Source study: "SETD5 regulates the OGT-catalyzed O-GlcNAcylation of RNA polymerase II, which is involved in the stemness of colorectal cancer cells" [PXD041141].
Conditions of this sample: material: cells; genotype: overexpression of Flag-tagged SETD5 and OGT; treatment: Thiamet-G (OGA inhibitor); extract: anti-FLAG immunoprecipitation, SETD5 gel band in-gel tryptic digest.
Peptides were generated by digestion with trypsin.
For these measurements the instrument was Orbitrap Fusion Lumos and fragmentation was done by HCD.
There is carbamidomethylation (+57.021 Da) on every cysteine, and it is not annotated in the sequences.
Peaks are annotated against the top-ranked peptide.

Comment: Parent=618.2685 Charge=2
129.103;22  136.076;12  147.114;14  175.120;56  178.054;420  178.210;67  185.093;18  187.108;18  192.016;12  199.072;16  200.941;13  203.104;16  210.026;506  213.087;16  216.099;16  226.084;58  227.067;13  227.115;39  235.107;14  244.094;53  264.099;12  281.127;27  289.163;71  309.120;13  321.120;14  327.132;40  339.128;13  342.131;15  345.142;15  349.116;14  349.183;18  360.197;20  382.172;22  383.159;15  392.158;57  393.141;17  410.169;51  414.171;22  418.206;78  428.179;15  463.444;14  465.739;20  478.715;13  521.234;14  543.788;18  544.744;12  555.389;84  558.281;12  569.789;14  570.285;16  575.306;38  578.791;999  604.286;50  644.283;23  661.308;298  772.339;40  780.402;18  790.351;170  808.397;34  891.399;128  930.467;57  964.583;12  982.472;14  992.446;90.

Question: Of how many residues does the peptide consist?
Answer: 10 residues.

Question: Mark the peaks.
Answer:
y(1)+ 175.120
y(2)+ 289.163
y(3)+ 418.206
y(4)+ 604.286
y(5)+ 661.308
y(6)+ 790.351
y(7)+ 891.399
y(8)+ 992.446
b(2)+ 244.094
b(3)+ 345.142
y(5)-NH3+ 644.283
y(6)-H2O+ 772.339
y(9)-H2O++ 544.744
b(2)-H2O+ 226.084
b(2)-NH3+ 227.067
b(3)-H2O+ 327.132
b(4)-H2O+ 428.179
a(2)+ 216.099

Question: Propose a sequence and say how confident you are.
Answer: ENTTEGWENR, almost certain, 99%

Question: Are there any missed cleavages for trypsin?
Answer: Zero.

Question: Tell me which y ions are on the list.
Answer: y1, y2, y3, y4, y5, y6, y7 and y8.